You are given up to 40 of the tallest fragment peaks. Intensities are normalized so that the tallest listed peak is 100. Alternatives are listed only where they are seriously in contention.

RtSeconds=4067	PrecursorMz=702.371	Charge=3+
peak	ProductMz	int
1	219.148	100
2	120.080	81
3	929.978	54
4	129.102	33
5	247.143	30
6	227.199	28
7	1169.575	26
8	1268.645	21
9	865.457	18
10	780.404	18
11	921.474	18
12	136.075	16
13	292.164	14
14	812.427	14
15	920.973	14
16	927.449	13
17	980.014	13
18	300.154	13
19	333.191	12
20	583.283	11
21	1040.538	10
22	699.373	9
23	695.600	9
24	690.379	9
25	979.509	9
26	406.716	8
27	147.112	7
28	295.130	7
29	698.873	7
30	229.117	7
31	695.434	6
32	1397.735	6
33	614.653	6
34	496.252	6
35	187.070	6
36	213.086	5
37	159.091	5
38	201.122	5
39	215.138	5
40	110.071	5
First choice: FVEGIYKVEIDTKSYWK (confidence 75%); FVEGLYKVELDTKSYWK (confidence 20%)
Fragment annotation, taking the likeliest candidate: 120.080 immonium F; 129.102 y1-H2O; 136.075 immonium Y; 147.112 y1; 159.091 immonium W; 187.070 internal EG; 201.122 internal VE-CO; 219.148 a2; 229.117 internal VE; 247.143 b2; 292.164 internal YK; 300.154 internal EGI; 333.191 y2; 406.716 y6(2+); 496.252 y3; 583.283 y4; 698.873 y11(2+); 699.373 y11(2+) 13C; 780.404 y12(2+); 812.427 y6; 865.457 y14(2+); 920.973 y15-H2O(2+); 921.474 y15-H2O(2+) 13C; 927.449 y7; 929.978 y15(2+); 979.509 y16(2+); 980.014 y16(2+) 13C; 1040.538 y8; 1169.575 y9; 1268.645 y10

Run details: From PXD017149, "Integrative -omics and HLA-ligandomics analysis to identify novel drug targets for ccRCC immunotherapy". The origin of the sample is Homo sapiens. The sample: material: tumor tissue; clinical group: clear cell renal cell carcinoma; extract: HLA class II peptides (Tü39 and L243 immunoprecipitation). Digestion enzyme: none used. The instrument in this experiment was LTQ Orbitrap; ions were fragmented by HCD.